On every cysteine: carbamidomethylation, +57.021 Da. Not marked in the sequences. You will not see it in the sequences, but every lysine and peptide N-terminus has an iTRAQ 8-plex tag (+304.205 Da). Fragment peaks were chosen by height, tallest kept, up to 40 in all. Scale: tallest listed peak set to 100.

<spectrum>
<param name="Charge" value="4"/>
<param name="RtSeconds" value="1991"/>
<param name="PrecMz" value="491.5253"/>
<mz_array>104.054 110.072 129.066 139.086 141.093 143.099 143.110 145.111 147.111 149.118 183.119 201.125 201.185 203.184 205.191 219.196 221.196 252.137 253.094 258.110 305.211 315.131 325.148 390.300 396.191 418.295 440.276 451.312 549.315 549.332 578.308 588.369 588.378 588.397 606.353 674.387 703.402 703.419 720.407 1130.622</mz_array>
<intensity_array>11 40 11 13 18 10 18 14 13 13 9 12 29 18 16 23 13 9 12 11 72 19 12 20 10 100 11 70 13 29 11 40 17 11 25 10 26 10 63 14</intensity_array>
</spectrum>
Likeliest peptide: IMGNLGAADIDHK (confident, 99%)
Modified residues: only the fixed ones
Elemental formula: C71[13C]14H143N23[15N]2O25S
Monoisotopic mass: 1962.0818 Da
Mass error: -4.9 ppm
Share of listed intensity explained: 59%
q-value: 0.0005
Taxon: Felis catus
Order not fixed by the main ion series: G6-I10
Peaks accounted for: 104.05 immonium M; 110.07 immonium H; 129.07 internal GA; 253.09 internal DH; 305.21 cleaved tag; 315.13 internal GAAD; 390.30 a1; 418.30 b1; 451.31 y1; 549.33 b2; 588.38 y2; 606.35 b3; 703.40 y3; 720.41 b4; 1130.62 y8

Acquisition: Derived from Felis catus. Tissue lysed in urea/thiourea, trypsin digestion, 8-plex iTRAQ labelling, SCX into 20 fractions, nanoLC on C18, TripleTOF 5600 data-dependent acquisition. Sample conditions: time: 7 days post-infection. Proteolysis: trypsin. Acquired on TripleTOF 5600.